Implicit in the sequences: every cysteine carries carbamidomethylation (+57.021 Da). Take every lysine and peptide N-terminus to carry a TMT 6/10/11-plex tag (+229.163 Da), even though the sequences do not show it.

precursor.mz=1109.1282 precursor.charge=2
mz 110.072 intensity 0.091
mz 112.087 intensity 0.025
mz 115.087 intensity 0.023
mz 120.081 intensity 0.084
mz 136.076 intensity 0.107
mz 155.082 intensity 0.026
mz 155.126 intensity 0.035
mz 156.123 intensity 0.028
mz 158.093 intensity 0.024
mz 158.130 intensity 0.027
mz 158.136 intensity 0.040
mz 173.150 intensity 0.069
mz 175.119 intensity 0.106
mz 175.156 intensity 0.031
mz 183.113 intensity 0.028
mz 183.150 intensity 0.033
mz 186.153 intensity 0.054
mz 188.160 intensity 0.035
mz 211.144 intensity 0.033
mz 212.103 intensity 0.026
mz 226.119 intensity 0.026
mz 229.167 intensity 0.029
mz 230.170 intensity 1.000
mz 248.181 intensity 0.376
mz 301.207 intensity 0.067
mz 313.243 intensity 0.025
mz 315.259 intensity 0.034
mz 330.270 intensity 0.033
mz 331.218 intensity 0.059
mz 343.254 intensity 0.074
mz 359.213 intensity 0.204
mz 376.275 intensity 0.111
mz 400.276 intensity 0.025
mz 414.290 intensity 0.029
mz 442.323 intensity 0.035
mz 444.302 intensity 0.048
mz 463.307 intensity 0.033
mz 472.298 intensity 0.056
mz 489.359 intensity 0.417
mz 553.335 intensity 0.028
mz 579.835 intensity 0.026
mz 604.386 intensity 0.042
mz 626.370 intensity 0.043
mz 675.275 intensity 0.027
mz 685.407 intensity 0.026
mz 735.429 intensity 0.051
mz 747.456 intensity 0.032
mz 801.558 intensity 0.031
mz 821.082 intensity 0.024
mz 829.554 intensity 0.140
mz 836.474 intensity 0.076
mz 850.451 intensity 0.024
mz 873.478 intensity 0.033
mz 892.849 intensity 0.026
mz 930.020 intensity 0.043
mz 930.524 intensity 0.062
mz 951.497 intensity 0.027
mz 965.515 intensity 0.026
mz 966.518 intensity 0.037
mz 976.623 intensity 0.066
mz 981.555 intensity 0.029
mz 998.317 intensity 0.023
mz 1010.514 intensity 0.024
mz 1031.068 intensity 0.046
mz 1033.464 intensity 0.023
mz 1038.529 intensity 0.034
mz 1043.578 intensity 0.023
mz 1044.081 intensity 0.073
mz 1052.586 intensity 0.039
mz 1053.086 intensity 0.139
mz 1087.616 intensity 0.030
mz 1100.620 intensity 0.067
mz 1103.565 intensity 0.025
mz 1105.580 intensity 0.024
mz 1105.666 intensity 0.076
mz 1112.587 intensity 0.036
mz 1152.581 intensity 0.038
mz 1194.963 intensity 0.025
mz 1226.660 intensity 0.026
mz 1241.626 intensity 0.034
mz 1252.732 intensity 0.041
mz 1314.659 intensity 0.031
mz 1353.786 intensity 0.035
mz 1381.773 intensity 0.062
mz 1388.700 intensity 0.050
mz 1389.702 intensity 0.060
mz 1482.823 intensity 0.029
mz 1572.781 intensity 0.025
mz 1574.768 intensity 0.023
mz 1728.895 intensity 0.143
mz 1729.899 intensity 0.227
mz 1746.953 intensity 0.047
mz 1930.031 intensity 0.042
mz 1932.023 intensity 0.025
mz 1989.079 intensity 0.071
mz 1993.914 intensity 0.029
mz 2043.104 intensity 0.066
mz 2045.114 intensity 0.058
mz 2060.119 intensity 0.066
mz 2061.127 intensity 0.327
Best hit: EIKFEFETMDKL
Confidence in the match: very high
Runners-up: none
PTMs: only the fixed ones
Precursor mass error: +2.1 ppm
Matched intensity: 49%
Backbone bonds with an ion: 11 of 11
Residues whose order the peaks leave open: none
Identified fragments: 120.081 immonium F | 230.170 intact tag | 331.218 a1 | 359.213 b1 | 444.302 a2 | 472.298 b2 | 489.359 y2 | 604.386 y3 | 735.429 y4 | 747.456 int IKFE | 801.558 a3 | 829.554 b3 | 836.474 y5 | 873.478 y10^2+ | 930.020 y11^2+ | 930.524 y11^2+ isotope | 965.515 y6 | 976.623 b4 | 1043.578 b11^2+ | 1100.620 precursor-NH3^2+ | 1105.666 b5 | 1112.587 y7 | 1241.626 y8 | 1252.732 b6 | 1353.786 a7 | 1381.773 b7 | 1388.700 y9 | 1389.702 y9 isotope | 1482.823 b8 | 1728.895 b10 | 1729.899 b10 isotope

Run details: Organism(s): Synechococcus elongatus PCC 7942 = FACHB-805. Conditions of this sample: strain: PCC 7942; method: TMT labelling, nanoLC-MS/MS Q Exactive HF-X, HCD DDA; mixed conditions: uninduced, 2 h induced, 4 h induced degron system (3 replicates each). The digesting enzyme was trypsin.